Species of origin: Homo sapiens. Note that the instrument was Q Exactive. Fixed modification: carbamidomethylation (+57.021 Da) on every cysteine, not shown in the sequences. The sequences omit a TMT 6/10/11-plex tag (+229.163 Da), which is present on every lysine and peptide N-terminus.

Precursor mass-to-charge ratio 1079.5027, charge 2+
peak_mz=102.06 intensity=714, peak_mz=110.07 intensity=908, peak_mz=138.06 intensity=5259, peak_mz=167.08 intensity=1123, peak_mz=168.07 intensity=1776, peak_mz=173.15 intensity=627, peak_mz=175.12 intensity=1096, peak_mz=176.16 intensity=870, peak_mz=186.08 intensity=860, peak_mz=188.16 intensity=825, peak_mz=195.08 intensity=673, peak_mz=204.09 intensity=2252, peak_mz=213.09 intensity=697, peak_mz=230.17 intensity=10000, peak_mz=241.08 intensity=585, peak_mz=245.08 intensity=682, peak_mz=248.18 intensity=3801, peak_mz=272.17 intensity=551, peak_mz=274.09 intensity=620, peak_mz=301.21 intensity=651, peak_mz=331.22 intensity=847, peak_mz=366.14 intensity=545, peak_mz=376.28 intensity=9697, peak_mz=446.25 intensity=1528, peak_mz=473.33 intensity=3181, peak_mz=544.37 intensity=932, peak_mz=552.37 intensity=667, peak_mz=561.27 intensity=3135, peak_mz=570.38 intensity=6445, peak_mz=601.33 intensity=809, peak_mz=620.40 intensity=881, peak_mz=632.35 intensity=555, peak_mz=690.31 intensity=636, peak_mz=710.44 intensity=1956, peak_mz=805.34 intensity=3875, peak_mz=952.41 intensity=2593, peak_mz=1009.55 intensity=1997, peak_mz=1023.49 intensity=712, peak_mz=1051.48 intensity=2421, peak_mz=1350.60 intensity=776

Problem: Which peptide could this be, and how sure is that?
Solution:
- TDDEDFVPSDAS(ph)PPK (0.99)

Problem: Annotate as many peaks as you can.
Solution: 102.06 [Imm-E], 230.17 [intact tag], 245.08 [int DE], 331.22 [b1+], 376.28 [y1+], 446.25 [b2+], 473.33 [y2+], 552.37 [y3-H2O+], 561.27 [b3+], 570.38 [y3+], 690.31 [b4+], 710.44 [y5-H3PO4+], 805.34 [b5+], 952.41 [b6+], 1009.55 [y8-H3PO4+], 1023.49 [a7+], 1051.48 [b7+], 1350.60 [b10+]